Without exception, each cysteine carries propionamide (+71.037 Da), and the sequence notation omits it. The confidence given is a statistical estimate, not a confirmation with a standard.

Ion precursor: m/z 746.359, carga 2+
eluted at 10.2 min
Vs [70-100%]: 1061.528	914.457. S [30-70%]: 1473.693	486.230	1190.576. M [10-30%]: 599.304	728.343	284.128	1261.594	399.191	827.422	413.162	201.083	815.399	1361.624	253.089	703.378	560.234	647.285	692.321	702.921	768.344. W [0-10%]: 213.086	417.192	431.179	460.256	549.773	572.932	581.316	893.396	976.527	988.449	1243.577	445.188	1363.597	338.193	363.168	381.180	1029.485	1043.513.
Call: ETAEFSVELSHDK
Confidence: 0.90
Mods: none
Molecular formula: C64H98N16O25
Matched intensity: 63%
Bonds covered: 8 of 12
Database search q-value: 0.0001
Protein match: Titin (A0A8P4FY84)
Organism: Dicentrarchus labrax
Precursor neutral mass: 1490.703 Da
Peak annotations: 399.191 = y3 | 486.230 = y4 | 599.304 = y5 | 827.422 = y7 | 914.457 = y8 | 1061.528 = y9 | 1190.576 = y10 | 1261.594 = y11 | 431.179 = b4 | 893.396 = b8 | 1043.513 = y9-H2O | 1243.577 = y11-H2O | 213.086 = b2-H2O | 284.128 = b3-H2O | 413.162 = b4-H2O | 560.234 = b5-H2O | 988.449 = b9-H2O

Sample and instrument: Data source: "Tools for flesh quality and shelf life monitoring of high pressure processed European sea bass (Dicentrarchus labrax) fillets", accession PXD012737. Organism: Dicentrarchus labrax. Experimental condition: run type: pooled QC. Peptides were produced with trypsin as the protease. The mass spectrometer used for acquisition was TripleTOF 5600.